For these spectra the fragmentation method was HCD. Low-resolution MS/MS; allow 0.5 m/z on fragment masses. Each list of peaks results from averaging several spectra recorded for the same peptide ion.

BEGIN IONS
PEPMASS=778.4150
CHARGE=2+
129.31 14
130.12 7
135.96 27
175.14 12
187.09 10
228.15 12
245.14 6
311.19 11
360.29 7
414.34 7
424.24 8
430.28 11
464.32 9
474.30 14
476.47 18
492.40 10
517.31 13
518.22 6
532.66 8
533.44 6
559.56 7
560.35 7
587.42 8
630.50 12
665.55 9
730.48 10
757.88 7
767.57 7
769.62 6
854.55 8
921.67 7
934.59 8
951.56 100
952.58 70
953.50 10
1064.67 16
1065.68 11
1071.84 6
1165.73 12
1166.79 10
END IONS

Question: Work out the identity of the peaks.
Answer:
- 175.14: y1
- 430.28: y4
- 517.31: y5
- 630.50: y6
- 767.57: y7
- 854.55: y8
- 951.56: y9
- 476.47: y9^2
- 1064.67: y10
- 1165.73: y11
- 228.15: b3
- 492.40: b5
- 934.59: y9-NH3
- 474.30: b5-H2O
- 587.42: b6-H2O
- 464.32: a5
- 769.62: prec-H2O^2
- 952.58: y9 iso1
- 1065.68: y10 iso1
- 1166.79: y11 iso1

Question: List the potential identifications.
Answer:
  GGIYTLPSHLSPSAR, 99%

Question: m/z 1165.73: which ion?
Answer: mz=1165.73; ion=y11; description=the last 11 residues (TLPSHLSPSAR), charge 1+

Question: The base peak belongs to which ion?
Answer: It is y9 at m/z 951.56: the last 9 residues (PSHLSPSAR), charge 1+.

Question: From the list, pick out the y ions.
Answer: y1, y4, y5, y6, y7, y8, y9, y10 and y11.